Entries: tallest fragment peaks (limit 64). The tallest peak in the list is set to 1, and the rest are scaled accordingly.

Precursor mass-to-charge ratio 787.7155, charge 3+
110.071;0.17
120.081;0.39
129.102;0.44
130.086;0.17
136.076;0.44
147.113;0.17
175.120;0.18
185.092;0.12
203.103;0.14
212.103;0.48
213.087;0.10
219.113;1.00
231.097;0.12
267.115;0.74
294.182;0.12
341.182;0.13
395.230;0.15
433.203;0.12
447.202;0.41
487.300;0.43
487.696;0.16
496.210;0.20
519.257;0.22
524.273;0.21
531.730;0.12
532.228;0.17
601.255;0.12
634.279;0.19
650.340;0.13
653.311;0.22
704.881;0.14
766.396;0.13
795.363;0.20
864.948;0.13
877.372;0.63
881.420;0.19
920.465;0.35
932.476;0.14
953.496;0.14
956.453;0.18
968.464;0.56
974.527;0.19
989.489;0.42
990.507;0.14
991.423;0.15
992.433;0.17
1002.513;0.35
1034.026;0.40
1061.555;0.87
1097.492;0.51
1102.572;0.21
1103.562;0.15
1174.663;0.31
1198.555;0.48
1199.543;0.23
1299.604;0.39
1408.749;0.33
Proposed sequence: YMPNQAM(+15.99)TPHISGTTIDAQLR (prob. 75%) / YM(+15.99)PNQAMTPHISGTTIDAQLR (prob. 15%)
The doubt is over which residue is modified.
Source protein: Formate dehydrogenase, mitochondrial (fdh, Q5NE18)
Protein positions: 326-346
Peak labels, assuming the first: y10 = 1061.555; a2 = 267.115; imm Y = 136.076; y4 = 487.300; y19++ = 1034.026; y13 = 1408.749; y11 = 1174.663; y9 = 974.527; y1 = 175.120; imm H = 110.071; y13++ = 704.881

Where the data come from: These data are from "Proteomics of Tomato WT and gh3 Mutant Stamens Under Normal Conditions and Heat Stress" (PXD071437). Organism(s): Solanum lycopersicum. Proteomes of tomato Micro-Tom wild type and gh3 mutant stamens are compared. Stamens from 10 mm buds were sampled under normal conditions and after 5 days of heat stress. The design tests genotype and heat effects. The sample: strain: Micro-Tom; material: stamens from 10 mm floral buds. For digestion, trypsin was used. Instrument = Q Exactive.